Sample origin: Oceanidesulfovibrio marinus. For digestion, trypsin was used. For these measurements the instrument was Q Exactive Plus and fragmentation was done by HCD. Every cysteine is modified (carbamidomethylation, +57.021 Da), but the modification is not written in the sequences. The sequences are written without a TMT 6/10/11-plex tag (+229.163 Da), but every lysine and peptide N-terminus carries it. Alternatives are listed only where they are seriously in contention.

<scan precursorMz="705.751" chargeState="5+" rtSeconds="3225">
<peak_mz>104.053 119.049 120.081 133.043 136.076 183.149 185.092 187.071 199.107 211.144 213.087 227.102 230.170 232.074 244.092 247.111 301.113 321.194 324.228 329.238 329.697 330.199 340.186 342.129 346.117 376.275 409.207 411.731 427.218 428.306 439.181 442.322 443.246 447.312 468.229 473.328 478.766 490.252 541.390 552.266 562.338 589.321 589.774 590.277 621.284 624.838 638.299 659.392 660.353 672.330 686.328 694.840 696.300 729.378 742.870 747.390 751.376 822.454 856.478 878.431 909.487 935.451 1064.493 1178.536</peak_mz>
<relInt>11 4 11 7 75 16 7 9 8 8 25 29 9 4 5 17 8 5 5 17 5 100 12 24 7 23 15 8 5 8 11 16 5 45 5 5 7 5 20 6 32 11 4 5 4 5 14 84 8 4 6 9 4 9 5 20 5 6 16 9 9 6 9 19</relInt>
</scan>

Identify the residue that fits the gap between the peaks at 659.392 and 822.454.
The separation is 163.062, consistent with tyrosine (Y) at residue mass 163.063.

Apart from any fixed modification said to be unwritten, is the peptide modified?
The answer is no.

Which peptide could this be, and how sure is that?
EMVASMGENPIIFACANPDPEISYPDAK (near certain)

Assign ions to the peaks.
104.05 is M immonium | 120.08 is F immonium | 133.04 is C(cam) immonium | 136.08 is Y immonium | 183.15 is int. PI-CO | 185.09 is int. PD-CO | 187.07 is int. GE | 199.11 is int. PE-CO | 211.14 is int. PI | 213.09 is int. PD | 227.10 is int. PE | 230.17 is tag ion | 232.07 is int. AC | 244.09 is int. EN | 301.11 is int. GEN | 321.19 is y4-H2O++ | 324.23 is int. PII | 330.20 is y4++ | 340.19 is int. PEI | 342.13 is int. DPE | 346.12 is int. CAN | 376.28 is y1+ | 411.73 is y5++ | 427.22 is int. PEIS | 439.18 is int. PDPE | 447.31 is y2+ | 490.25 is b2+ | 552.27 is int. PDPEI | 562.34 is y3+ | 589.32 is b3+ | 590.28 is int. PEISY | 624.84 is y9++ | 659.39 is y4+ | 660.35 is b4+ | 729.38 is b5-H2O+ | 747.39 is b5+ | 822.45 is y5+ | 878.43 is b6+ | 909.49 is y6+ | 935.45 is b7+ | 1064.49 is b8+ | 1178.54 is b9+

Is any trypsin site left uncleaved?
None.

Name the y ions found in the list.
y1, y2, y3, y4, y5, y6 and y9.

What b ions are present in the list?
b2, b3, b4, b5, b6, b7, b8 and b9.